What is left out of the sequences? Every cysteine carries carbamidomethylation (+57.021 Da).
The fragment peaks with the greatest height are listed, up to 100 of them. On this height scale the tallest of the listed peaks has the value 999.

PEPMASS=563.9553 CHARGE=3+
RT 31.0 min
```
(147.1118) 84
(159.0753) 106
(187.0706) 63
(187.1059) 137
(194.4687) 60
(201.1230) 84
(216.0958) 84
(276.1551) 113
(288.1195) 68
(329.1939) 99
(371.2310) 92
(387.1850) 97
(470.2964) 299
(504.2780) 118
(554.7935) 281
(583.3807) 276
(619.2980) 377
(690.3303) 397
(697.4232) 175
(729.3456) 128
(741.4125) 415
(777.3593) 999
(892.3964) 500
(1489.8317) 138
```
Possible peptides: {"KIEVLNTDSADDIEK": "99%"}
Modified residues: none
Chemical formula: C71H120N18O29
Monoisotopic mass: 1688.8469 Da
Explained intensity: 69%
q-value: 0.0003
Protein: DEAD-box helicase Dbp80 (Dbp80, O61305)
Location: 443-457
Protein's organism: Drosophila melanogaster
Precursor neutral mass: 1688.844 Da
Stretches of unproven order: K1-E3, D11-I13
Labelled peaks: {"y1": 147.1118, "internal SA": 159.0753, "internal AD": 187.0706, "internal NT": 216.0958, "y2": 276.1551, "b3": 371.2310, "b4": 470.2964, "b5": 583.3807, "y5": 619.2980, "y6": 690.3303, "b6": 697.4232, "y7": 777.3593, "y8": 892.3964}

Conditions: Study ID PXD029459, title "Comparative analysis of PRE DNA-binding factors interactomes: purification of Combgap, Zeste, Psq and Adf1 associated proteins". Taxonomy: Drosophila melanogaster. The sample: strain: S2 cells; material: nuclear extract; extract: immunoprecipitation eluate. Peptides were produced with trypsin as the protease. Tandem mass spectra were obtained on Orbitrap Fusion Lumos.